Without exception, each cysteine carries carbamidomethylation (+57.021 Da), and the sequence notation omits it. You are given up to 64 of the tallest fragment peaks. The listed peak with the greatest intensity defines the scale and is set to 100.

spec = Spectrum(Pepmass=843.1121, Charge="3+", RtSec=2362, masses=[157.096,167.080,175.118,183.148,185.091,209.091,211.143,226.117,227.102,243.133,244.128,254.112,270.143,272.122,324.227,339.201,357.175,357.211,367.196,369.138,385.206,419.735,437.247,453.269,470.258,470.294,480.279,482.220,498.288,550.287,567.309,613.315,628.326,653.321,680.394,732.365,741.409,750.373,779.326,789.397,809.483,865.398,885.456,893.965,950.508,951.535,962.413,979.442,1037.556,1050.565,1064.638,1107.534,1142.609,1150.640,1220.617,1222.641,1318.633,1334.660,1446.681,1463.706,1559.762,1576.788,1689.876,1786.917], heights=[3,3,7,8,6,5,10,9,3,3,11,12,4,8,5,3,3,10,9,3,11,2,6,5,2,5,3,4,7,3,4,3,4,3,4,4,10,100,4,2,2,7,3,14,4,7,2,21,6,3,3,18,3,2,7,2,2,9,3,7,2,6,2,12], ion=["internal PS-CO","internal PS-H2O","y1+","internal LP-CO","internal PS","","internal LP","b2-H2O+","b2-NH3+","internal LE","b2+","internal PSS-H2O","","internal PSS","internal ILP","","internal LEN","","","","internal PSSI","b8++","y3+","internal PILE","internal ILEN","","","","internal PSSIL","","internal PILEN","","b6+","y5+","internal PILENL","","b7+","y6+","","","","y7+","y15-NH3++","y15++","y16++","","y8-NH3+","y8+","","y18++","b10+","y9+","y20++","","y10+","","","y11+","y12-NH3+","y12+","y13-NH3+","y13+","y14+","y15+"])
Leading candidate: KDPSSILPILENLKNDPSEYVR
Assignment confidence: 99%
Formula: C112H183N29O37 | Calculated monoisotopic mass: 2526.3330 Da | Intensity explained: 82% | From protein: HEAT domain containing protein (Fjoh_3489, A5FE65) | Protein positions: 175-196 | Stretches of unproven order: K1-D2, P3-S4, S5-I6, S18-E19, Y20-V21

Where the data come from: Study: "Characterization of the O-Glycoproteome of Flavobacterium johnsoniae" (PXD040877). The specimen is from Flavobacterium johnsoniae UW101. The sample: strain: UW101; material: soluble fraction; extract: SDS-PAGE gel bands, trypsin digest. enzyme=trypsin. Source instrument: Orbitrap Fusion Lumos.